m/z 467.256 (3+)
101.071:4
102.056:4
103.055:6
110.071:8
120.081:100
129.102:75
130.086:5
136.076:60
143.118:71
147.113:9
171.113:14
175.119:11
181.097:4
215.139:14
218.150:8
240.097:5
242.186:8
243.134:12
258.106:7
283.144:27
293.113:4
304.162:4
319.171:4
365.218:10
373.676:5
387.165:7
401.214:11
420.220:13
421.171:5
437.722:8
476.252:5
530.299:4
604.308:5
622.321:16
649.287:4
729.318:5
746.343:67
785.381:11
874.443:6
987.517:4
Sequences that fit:
#1 GIELLKPNDTSGR, 0.99
Elemental formula: C59H102N18O21; Backbone bonds with an ion: 8 of 12
Annotated peaks: 143.118 (a2), 746.343 (y7), 171.113 (b2), 420.220 (y4), 175.119 (y1), 437.722 (y8^2), 874.443 (y8), 373.676 (y7^2), 729.318 (y7-17), 987.517 (y9), 649.287 (y6), 102.056 (E immonium), 319.171 (y3)

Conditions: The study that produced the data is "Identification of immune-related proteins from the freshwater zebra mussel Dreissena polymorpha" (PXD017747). Material from Dreissena polymorpha was analysed. Proteolysis was carried out with trypsin. Instrument used: Q Exactive HF.